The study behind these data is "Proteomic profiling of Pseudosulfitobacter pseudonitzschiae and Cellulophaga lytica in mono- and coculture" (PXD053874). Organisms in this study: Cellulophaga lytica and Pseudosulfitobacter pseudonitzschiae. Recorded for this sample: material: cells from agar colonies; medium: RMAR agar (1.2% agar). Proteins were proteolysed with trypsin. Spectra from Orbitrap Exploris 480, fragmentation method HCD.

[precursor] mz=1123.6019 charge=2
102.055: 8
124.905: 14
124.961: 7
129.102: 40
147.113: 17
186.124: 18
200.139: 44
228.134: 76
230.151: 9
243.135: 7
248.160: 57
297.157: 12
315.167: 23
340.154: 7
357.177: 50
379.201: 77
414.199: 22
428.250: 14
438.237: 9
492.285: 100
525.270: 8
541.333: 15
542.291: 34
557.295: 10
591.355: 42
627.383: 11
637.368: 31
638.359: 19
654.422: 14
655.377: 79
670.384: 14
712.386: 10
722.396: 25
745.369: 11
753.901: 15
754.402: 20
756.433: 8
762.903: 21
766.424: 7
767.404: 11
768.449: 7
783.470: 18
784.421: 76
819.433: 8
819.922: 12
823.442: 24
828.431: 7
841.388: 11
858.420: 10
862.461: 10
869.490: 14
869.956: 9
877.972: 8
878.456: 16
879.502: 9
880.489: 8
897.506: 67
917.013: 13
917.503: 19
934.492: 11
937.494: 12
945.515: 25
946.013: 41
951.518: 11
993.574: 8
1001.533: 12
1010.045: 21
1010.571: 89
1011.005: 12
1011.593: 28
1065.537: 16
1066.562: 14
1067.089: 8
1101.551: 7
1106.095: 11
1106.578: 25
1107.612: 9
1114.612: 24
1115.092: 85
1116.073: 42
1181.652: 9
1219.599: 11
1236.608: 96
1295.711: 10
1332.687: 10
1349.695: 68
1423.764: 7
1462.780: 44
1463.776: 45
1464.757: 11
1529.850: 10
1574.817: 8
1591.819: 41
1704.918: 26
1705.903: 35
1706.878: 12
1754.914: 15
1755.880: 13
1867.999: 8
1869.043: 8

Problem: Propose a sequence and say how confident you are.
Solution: NLEGKLELLNGNQTMVLMTK [0.99]

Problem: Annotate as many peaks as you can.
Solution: {"y1+ +K": 147.113, "y2+ +T": 248.160, "y3+ +M": 379.201, "y4+ +L": 492.285, "y5+ +V": 591.355, "y6+ +M": 722.396, "y7+ +T": 823.442, "y9+ +NQ": 1065.537, "y11+ +NG": 1236.608, "y12+ +L": 1349.695, "y13+ +L": 1462.780, "y14+ +E": 1591.819, "y15+ +L": 1704.918, "y16++ +K": 917.013, "y17++ +G": 945.515, "y18++ +E": 1010.045, "b2+ +NL": 228.134, "b3+ +E": 357.177, "b4+ +G": 414.199, "b5+ +K": 542.291, "b6+ +L": 655.377, "b7+ +E": 784.421, "b8+ +L": 897.506, "b11+ +LNG": 1181.652, "b12+ +N": 1295.711, "b13+ +Q": 1423.764, "b13++": 712.386, "b14++ +T": 762.903, "b15++ +M": 828.431, "b16+ +V": 1754.914, "b17+ +L": 1867.999, "b17++": 934.492, "y1-H2O+": 129.102, "y2-H2O+": 230.151, "y18-NH3++": 1001.533, "b3-NH3+": 340.154, "b5-NH3+": 525.270, "b6-H2O+": 637.368, "b6-NH3+": 638.359, "b8-H2O+": 879.502, "b9-NH3+": 993.574, "b10-NH3+": 1107.612, "b14-H2O++": 753.901, "b15-NH3++": 819.922, "a2+": 200.139, "a6+": 627.383, "precursor-NH3++": 1115.092, "internal GK": 186.124, "internal LE": 243.135, "internal EGK-H2O": 297.157, "internal EGK": 315.167, "internal LEGK": 428.250, "immonium E": 102.055, "b14-H2O++ M+1": 754.402, "y17++ M+1": 946.013, "y13+ M+1": 1463.776}

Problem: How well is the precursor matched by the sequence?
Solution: The m/z should be 1123.5978 in theory, so the error is +3.7 ppm.

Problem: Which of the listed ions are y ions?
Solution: y1, y2, y3, y4, y5, y6, y7, y9, y11, y12, y13, y14, y15, y16, y17 and y18.